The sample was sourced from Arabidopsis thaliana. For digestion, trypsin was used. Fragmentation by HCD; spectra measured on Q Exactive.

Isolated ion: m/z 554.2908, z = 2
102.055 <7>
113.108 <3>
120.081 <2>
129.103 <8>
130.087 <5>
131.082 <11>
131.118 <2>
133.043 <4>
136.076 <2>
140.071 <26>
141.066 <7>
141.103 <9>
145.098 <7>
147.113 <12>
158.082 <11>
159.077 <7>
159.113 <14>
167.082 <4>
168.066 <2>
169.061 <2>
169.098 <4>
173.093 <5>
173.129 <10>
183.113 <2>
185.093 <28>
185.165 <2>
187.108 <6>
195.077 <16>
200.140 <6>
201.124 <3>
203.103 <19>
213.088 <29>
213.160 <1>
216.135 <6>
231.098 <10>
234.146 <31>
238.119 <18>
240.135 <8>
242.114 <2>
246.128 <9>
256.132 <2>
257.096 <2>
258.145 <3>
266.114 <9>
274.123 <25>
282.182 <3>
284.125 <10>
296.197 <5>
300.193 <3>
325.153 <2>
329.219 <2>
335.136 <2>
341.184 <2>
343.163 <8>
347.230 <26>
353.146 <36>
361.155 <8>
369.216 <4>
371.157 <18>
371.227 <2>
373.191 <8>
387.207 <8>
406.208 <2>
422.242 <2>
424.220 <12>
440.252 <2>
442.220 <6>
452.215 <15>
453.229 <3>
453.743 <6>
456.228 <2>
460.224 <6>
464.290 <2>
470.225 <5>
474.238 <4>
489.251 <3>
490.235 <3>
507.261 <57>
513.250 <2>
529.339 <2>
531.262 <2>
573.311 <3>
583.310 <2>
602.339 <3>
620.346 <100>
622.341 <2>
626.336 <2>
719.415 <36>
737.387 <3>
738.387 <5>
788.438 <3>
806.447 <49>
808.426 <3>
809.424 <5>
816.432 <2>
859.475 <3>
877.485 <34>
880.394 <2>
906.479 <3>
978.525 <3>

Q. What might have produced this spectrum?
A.
  ETASVLC(cam)LSK	99%

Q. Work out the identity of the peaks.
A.
mz,ion
102.055,a1
129.103,y1-H2O
130.087,y1-NH3
131.082,int AS-CO
133.043,imm(C(cam))
141.066,int AS-H2O
145.098,int TA-CO
147.113,y1
159.077,int AS
159.113,int SV-CO
169.098,int SV-H2O
173.093,int TA
173.129,int LS-CO
183.113,int LS-H2O
185.165,int VL-CO
187.108,int SV
201.124,int LS
203.103,a2
213.088,b2-H2O
213.160,int VL
216.135,y2-H2O
231.098,b2
234.146,y2
240.135,int ASV-H2O
246.128,int LC(cam)-CO
258.145,int ASV
274.123,int LC(cam)
282.182,int SVL-H2O
284.125,b3-H2O
300.193,int SVL
329.219,y3-H2O
347.230,y3
361.155,int C(cam)LS
371.157,b4-H2O
373.191,int VLC(cam)
387.207,int LC(cam)L
460.224,int SVLC(cam)
470.225,b5-H2O
474.238,int LC(cam)LS
489.251,y4-H2O
490.235,y4-NH3
507.261,y4
583.310,b6-H2O
602.339,y5-H2O
620.346,y5
719.415,y6
788.438,y7-H2O
806.447,y7
859.475,y8-H2O
877.485,y8
978.525,y9

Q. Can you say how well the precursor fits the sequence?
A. The deviation from the calculated m/z of 554.2894 is +2.6 ppm.

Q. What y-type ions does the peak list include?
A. y1, y2, y3, y4, y5, y6, y7, y8 and y9.